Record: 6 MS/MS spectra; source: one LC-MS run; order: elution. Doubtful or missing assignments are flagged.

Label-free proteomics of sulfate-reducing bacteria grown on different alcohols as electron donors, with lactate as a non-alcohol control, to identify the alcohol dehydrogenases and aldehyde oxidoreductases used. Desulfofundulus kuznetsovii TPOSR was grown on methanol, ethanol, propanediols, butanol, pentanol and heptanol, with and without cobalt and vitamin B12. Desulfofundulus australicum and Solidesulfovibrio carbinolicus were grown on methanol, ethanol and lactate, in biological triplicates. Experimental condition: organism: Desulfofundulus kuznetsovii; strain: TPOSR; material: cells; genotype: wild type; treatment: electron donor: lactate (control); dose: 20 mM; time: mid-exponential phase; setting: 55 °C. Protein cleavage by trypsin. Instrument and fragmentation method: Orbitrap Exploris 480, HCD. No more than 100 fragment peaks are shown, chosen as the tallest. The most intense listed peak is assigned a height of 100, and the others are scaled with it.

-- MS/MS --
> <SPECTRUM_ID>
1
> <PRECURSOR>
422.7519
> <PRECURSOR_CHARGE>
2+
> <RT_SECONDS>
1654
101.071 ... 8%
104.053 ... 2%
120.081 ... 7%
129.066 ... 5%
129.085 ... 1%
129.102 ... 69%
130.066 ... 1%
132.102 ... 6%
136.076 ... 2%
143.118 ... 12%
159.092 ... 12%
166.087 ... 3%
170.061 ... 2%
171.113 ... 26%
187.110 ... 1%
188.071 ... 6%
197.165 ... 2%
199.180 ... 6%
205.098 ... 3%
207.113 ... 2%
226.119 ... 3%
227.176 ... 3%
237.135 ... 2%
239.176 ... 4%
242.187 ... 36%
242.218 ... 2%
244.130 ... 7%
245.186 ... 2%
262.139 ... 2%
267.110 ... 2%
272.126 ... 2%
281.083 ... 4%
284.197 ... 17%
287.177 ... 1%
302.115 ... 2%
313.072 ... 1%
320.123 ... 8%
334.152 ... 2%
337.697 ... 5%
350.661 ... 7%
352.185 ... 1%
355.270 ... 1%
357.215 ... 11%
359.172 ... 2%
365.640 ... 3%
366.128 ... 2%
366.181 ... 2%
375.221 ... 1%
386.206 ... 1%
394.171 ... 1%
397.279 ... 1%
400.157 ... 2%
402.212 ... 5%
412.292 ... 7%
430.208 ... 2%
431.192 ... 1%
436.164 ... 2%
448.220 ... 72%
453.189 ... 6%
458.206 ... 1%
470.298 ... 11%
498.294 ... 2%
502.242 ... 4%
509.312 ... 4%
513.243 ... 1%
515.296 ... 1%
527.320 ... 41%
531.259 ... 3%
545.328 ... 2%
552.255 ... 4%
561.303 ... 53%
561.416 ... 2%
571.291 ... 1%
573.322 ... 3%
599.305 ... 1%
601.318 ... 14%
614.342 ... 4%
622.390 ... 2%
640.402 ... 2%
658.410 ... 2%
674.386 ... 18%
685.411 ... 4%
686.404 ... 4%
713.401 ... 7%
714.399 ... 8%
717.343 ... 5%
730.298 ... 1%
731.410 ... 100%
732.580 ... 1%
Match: LGIIKDW
P(correct): 50%
Also possible: IGIIKDW [50%]
Leucine and isoleucine cannot be told apart here.
Marked peaks (top candidate):
143.118: a2
159.092: imm W
171.113: b2
199.180: II-CO internal
205.098: y1
227.176: II internal
242.187: IK internal
244.130: KD internal
284.197: b3
302.115: y2-H2O
320.123: y2
337.697: y5^2
355.270: IIK internal
357.215: IKD internal
397.279: b4
412.292: GIIK internal
430.208: y3-H2O
431.192: y3-NH3
448.220: y3
470.298: IIKD internal
561.303: y4
622.390: b6-H2O
640.402: b6
674.386: y5
713.401: y6-H2O
731.410: y6

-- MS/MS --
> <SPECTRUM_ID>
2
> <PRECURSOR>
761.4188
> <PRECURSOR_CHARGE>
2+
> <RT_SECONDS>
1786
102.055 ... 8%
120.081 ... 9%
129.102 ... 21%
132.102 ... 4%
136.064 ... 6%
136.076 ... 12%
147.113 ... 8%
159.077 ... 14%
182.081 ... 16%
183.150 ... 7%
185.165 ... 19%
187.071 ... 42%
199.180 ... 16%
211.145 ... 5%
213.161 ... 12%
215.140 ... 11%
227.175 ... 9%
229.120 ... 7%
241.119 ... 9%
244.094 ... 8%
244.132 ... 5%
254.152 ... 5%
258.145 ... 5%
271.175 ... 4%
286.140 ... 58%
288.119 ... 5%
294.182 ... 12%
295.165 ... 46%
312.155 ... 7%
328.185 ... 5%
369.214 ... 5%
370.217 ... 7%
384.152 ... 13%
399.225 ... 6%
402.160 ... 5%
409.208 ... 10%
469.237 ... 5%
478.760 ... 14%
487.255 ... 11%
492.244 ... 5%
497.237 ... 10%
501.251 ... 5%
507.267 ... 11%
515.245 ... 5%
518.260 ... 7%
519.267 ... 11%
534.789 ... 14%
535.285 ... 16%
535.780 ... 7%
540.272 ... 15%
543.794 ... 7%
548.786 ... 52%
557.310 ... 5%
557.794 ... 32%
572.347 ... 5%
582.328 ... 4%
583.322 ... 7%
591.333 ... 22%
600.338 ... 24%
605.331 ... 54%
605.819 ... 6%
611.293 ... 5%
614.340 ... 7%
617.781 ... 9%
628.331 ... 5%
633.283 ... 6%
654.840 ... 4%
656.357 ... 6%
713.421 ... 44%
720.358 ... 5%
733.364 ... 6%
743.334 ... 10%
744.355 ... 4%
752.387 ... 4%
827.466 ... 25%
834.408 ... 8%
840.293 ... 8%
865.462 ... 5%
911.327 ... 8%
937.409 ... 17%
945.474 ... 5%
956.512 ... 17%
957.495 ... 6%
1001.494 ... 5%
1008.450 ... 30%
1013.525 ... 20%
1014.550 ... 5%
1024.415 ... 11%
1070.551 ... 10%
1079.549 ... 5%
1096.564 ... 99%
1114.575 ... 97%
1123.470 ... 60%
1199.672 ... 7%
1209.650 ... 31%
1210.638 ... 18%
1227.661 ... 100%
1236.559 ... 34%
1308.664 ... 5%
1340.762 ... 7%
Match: KAASELINEGTLIY
P(correct): 90%
Backbone bonds with an ion: 10 of 13
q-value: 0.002
Specificity: one end was not made by the enzyme
Marked peaks:
102.055: imm E
136.076: imm Y
159.077: AS internal
182.081: y1
187.071: EG internal
199.180: LI-CO internal
215.140: TL internal
227.175: LI internal
244.094: NE internal
254.152: b3-NH3
271.175: b3
288.119: ASE internal
295.165: y2
402.160: NEGT internal
469.237: b5-H2O
478.760: b9^2
487.255: b5
507.267: b10^2
548.786: b11-H2O^2
557.794: b11^2
582.328: b6-H2O
600.338: b6
605.331: b12-H2O^2
605.819: b12-NH3^2
614.340: b12^2
713.421: b7
827.466: b8
956.512: b9
1013.525: b10
1096.564: b11-H2O
1114.575: b11
1199.672: a12
1209.650: b12-H2O
1210.638: b12-NH3
1227.661: b12
1340.762: b13

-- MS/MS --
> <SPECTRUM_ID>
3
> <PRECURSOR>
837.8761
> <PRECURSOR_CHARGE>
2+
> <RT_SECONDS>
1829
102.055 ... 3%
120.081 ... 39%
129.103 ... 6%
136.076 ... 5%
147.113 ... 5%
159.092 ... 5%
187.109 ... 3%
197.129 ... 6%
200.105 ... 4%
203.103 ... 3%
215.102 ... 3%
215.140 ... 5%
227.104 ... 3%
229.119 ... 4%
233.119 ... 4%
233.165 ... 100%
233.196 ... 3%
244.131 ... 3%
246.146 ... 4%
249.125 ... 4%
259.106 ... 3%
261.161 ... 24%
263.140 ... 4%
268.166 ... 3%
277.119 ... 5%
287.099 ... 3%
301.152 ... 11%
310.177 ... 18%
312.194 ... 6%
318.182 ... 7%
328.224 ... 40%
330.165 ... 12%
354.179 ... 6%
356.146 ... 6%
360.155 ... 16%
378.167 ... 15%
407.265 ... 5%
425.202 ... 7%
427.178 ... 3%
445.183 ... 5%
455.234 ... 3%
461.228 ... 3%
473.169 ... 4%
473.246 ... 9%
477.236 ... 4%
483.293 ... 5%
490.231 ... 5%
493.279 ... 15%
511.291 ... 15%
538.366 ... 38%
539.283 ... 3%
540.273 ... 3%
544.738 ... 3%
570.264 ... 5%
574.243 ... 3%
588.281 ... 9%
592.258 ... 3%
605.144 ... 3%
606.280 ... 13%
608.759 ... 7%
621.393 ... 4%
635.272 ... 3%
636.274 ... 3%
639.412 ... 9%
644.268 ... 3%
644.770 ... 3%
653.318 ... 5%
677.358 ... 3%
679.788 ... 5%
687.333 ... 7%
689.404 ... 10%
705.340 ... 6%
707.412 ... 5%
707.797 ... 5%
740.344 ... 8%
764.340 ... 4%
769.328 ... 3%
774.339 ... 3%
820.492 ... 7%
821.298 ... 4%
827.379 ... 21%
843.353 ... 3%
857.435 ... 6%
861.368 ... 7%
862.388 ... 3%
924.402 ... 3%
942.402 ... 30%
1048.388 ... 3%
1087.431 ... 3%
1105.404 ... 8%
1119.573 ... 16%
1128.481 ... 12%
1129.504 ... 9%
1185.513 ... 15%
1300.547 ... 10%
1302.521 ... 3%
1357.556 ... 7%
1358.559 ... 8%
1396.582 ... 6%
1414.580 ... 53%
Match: FIGGDGWDSSDLDYK
P(correct): 90%
Backbone bonds with an ion: 13 of 14
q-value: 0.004
Specificity: one end was not made by the enzyme
Marked peaks:
120.081: imm F
129.103: y1-H2O
136.076: imm Y
147.113: y1
159.092: imm W
229.119: DL internal
233.165: a2
261.161: b2
287.099: GGDG internal
310.177: y2
318.182: b3
425.202: y3
490.231: b5
653.318: y5
707.797: y13^2
740.344: y6
764.340: y14^2
827.379: y7
924.402: y8-H2O
942.402: y8
1128.481: y9
1185.513: y10
1300.547: y11
1357.556: y12
1358.559: y12 isotope
1396.582: y13-H2O
1414.580: y13

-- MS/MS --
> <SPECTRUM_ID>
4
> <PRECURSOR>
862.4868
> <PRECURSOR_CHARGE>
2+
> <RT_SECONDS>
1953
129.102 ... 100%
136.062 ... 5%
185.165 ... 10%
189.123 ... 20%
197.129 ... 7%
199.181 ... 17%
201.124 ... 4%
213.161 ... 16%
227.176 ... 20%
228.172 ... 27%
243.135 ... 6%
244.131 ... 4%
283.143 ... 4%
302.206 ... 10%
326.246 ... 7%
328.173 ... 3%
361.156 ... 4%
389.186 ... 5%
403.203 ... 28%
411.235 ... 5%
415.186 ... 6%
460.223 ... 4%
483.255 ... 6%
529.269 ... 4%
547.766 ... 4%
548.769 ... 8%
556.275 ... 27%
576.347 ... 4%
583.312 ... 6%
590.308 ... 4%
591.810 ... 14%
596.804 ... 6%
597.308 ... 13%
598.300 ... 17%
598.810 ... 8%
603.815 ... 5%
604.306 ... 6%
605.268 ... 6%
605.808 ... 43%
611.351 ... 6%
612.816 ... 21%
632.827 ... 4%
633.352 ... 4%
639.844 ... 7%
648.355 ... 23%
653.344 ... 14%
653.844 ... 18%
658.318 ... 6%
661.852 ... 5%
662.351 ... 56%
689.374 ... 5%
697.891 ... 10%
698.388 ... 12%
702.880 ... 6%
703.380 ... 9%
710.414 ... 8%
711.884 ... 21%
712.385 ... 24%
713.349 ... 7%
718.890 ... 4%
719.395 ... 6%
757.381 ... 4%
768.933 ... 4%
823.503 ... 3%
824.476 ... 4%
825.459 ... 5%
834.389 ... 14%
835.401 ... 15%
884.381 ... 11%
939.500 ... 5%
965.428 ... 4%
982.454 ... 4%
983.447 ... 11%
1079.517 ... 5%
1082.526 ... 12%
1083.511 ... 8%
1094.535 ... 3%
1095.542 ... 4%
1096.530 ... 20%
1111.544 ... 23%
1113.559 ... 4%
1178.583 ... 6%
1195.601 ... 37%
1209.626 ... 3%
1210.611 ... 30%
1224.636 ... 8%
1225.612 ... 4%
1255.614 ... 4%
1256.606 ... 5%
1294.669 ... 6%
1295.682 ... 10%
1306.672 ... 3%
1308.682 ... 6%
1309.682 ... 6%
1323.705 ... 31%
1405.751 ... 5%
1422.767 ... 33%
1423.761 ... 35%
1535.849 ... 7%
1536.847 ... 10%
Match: VKPGQTVNN[Deamidated]GDVLVIIG
P(correct): 70%
Also possible: VKPGQTVN[Deamidated]NGDVLVIIG [25%]
Positional isomers that this scan does not fully resolve.
Marked peaks (top candidate):
189.123: y2
228.172: b2
283.143: PGQ internal
302.206: y3
326.246: LVI internal
411.235: KPGQ internal
483.255: PGQTV internal
547.766: b11-NH3^2
556.275: b11^2
596.804: b12-H2O^2
605.808: b12^2
611.351: b6
653.344: b13-H2O^2
653.844: b13-NH3^2
662.351: b13^2
702.880: b14-H2O^2
703.380: b14-NH3^2
710.414: b7
711.884: b14^2
712.385: b14^2 isotope
824.476: b8
939.500: b9
1111.544: b11
1210.611: b12
1306.672: b13-NH3
1323.705: b13
1405.751: b14-NH3
1422.767: b14
1423.761: b14 isotope
1535.849: b15
1536.847: b15 isotope

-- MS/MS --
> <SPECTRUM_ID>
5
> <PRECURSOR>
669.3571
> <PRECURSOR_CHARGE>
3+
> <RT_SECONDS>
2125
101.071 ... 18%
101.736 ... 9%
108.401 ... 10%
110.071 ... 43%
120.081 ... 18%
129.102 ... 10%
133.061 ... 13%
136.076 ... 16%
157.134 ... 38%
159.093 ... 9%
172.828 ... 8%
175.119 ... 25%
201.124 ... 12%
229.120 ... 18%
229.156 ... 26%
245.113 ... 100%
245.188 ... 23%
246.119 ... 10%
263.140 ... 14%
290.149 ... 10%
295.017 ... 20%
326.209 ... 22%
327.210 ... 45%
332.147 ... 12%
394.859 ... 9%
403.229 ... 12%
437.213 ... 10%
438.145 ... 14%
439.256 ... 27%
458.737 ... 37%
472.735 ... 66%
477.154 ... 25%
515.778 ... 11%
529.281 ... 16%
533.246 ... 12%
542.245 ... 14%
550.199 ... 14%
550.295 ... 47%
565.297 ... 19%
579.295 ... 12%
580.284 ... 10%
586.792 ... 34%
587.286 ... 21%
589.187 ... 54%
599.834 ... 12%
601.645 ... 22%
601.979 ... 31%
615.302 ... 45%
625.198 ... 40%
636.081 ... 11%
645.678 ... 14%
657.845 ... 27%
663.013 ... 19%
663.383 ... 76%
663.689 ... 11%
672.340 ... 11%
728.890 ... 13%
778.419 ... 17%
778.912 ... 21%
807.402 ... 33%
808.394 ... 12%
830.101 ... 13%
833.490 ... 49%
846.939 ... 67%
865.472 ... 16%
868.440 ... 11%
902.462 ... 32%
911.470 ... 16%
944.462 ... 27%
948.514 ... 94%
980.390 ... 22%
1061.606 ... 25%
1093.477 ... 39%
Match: ALQHEIDHLDGILFIDR with an M+1 precursor
P(correct): 99%
Backbone bonds with an ion: 13 of 16
Marked peaks:
101.071: imm Q
110.071: imm H
120.081: imm F
157.134: a2
175.119: y1
201.124: ID-CO internal
229.120: ID internal
290.149: y2
403.229: y3
472.735: b8^2
529.281: b9^2
550.295: y4
579.295: b5
586.792: b10^2
599.834: y10^2
615.302: b11^2
663.013: p-H2O^3
663.383: y5
778.419: y13^2
807.402: b7
833.490: y7
846.939: y14^2
902.462: y15-NH3^2
944.462: b8
948.514: y8
1061.606: y9

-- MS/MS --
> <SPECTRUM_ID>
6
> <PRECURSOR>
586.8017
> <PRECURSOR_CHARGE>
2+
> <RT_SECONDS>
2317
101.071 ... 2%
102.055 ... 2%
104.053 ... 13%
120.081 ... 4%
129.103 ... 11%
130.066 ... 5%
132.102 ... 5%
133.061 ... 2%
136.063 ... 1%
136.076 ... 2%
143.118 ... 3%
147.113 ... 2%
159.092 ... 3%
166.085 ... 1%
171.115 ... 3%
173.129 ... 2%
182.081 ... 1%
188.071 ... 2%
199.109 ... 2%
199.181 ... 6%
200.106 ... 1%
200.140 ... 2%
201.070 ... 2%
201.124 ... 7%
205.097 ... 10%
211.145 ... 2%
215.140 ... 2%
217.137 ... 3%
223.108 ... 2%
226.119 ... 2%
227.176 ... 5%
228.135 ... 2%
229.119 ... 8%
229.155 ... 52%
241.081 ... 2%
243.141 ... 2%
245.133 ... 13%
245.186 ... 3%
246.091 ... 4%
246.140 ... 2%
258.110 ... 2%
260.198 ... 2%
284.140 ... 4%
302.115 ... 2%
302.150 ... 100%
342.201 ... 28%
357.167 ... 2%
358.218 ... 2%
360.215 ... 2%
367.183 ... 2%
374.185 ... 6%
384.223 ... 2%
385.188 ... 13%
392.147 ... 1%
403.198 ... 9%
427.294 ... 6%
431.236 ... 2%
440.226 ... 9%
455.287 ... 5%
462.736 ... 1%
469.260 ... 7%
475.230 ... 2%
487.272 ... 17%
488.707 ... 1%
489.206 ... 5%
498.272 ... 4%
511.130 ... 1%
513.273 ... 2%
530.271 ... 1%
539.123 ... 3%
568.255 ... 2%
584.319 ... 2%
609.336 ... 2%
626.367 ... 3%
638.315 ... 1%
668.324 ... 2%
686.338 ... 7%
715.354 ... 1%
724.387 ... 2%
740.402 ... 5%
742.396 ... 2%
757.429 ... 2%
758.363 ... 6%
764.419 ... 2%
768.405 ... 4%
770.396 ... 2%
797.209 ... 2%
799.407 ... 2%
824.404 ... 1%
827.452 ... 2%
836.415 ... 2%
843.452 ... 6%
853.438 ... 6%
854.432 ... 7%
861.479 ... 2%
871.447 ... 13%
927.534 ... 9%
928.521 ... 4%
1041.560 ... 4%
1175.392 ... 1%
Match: MNKLPWTPW
P(correct): 99%
Backbone bonds with an ion: 8 of 8
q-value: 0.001
Specificity: one end was not made by the enzyme
Marked peaks:
104.053: imm M
159.092: imm W
171.115: TP-CO internal
199.109: TP internal
205.097: y1
211.145: LP internal
246.091: b2
284.140: y2-H2O
302.150: y2
374.185: b3
385.188: y3-H2O
403.198: y3
469.260: b4-H2O
487.272: b4
498.272: LPWT internal
584.319: b5
668.324: y5-H2O
686.338: y5
770.396: b6
799.407: y6
843.452: a7
853.438: b7-H2O
854.432: b7-NH3
871.447: b7
1041.560: y8